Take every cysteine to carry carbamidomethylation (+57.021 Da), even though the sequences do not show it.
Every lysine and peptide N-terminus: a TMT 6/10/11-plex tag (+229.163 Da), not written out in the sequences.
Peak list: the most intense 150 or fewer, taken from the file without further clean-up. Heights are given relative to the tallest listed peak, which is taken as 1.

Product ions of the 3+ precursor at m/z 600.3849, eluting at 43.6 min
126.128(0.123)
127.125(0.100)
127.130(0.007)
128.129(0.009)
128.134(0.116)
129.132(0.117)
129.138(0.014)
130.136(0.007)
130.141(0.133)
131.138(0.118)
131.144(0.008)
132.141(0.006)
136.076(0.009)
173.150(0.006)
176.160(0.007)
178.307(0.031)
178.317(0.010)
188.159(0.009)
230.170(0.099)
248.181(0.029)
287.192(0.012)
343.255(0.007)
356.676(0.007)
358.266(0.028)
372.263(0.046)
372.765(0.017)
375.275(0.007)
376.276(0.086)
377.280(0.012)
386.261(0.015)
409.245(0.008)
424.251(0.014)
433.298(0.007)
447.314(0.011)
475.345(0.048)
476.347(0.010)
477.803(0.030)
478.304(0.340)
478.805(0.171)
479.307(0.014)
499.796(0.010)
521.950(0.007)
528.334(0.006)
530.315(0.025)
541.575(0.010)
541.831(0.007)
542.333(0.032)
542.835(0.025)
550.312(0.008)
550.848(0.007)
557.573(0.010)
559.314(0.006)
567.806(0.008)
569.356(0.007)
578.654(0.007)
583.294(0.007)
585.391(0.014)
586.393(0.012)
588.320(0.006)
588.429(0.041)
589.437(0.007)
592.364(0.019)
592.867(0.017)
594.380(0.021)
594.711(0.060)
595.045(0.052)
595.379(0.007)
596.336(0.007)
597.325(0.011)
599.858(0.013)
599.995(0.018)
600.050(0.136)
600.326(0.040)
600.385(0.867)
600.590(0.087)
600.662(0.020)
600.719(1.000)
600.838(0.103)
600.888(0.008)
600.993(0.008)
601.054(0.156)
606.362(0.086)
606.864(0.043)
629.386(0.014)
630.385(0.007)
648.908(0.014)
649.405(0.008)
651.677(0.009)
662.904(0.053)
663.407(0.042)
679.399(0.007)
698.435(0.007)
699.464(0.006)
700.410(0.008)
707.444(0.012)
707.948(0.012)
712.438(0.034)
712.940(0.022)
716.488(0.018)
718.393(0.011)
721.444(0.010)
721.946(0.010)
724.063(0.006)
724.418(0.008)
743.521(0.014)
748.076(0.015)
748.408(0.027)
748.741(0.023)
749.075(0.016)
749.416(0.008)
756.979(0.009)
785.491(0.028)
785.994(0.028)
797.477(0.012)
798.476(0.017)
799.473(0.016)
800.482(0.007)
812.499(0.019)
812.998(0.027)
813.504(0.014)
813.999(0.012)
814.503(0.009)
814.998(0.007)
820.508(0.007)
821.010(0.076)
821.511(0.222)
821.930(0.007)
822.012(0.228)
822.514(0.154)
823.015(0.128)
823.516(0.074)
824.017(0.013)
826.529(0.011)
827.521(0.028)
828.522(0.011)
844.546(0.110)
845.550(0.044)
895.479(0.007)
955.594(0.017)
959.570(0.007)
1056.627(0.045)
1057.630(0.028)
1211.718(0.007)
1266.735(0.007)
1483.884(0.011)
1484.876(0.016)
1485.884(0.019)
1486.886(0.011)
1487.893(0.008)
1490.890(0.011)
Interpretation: GVKPDQQLVK 99%
Modified residues: only the fixed ones | Theoretical neutral mass: 1798.1285 Da | Mass error: +2.4 ppm | Explained intensity: 65% | Order not fixed by the main ion series: none
Peak assignments: 376.276 y(1), 475.345 y(2), 588.429 y(3), 716.488 y(4), 844.546 y(5), 959.570 y(6), 1056.627 y(7), 707.444 y(8) 2+, 756.979 y(9) 2+, 287.192 b(1), 386.261 b(2), 743.521 b(3), 372.263 b(3) 2+, 955.594 b(5), 478.304 b(5) 2+, 542.333 b(6) 2+, 1211.718 b(7), 606.362 b(7) 2+, 662.904 b(8) 2+, 712.438 b(9) 2+, 699.464 y(4)-NH3, 827.521 y(5)-NH3, 698.435 y(8)-H2O 2+, 358.266 a(2), 594.380 parent-H2O 3+, 594.711 parent-NH3 3+, 600.385 parent 3+, 230.170 tag ion, 126.128 reporter ion, 127.125 reporter ion, 127.130 reporter ion, 128.129 reporter ion, 128.134 reporter ion, 129.132 reporter ion, 129.138 reporter ion, 130.136 reporter ion, 130.141 reporter ion, 131.138 reporter ion, 131.144 reporter ion, 132.141 reporter ion M+1, 372.765 b(3) 2+ M+1, 377.280 y(1) M+1, 476.347 y(2) M+1, 478.805 b(5) 2+ M+1, 479.307 b(5) 2+ M+2, 542.835 b(6) 2+ M+1, 589.437 y(3) M+1, 595.045 parent-NH3 3+ M+1, 595.379 parent-NH3 3+ M+2, 600.719 parent 3+ M+1, 606.864 b(7) 2+ M+1, 663.407 b(8) 2+ M+1, 707.948 y(8) 2+ M+1, 712.940 b(9) 2+ M+1, 828.522 y(5)-NH3 M+1, 845.550 y(5) M+1, 1057.630 y(7) M+1

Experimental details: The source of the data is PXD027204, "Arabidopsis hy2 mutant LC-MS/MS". The biological material was derived from Arabidopsis thaliana. Sample conditions: strain: Col-4; material: seedlings; genotype: wild type; medium: half-strength Murashige and Skoog, 1% sucrose, agar; fraction: 5. Enzymatic digestion was performed using trypsin. Instrument: Orbitrap Fusion Lumos, HCD.